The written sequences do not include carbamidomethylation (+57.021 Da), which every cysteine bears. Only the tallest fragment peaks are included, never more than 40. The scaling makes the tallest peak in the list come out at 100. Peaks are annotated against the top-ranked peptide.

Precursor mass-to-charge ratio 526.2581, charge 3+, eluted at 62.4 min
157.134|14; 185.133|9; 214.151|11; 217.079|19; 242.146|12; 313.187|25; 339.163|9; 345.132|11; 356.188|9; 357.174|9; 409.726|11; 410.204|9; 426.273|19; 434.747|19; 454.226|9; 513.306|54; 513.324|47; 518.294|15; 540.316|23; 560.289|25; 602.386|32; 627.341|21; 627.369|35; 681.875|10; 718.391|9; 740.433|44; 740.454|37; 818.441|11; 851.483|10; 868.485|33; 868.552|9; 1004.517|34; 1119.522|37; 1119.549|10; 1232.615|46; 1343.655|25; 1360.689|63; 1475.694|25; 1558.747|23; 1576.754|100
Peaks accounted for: b2 (217.079), b3 (345.132), int. DQL (357.174), y6²⁺ (409.726), y4 (602.386), y6 (818.441), y8 (1004.517), y9 (1119.549), y10 (1232.615), y11-NH3 (1343.655), y11 (1360.689), y12 (1475.694), parent (1576.754)
Best match: TDQLDGETDWKLR
Assignment confidence: confident
Could also be: nothing close
PTMs: none
Bonds covered: 7 of 12
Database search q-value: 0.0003
Taxon: Fasciola hepatica
Precursor neutral mass: 1575.752 Da
Residues the ladder does not order: G6-E7, T8-D9, W10-R13

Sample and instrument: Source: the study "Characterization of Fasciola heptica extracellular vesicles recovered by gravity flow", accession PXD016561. Taxonomy: Fasciola hepatica. Conditions of this sample: material: extracellular vesicles from excretory-secretory products; time: adult stage, 5 h culture; extract: gravity flow dialysis isolation. Digestion protease: trypsin.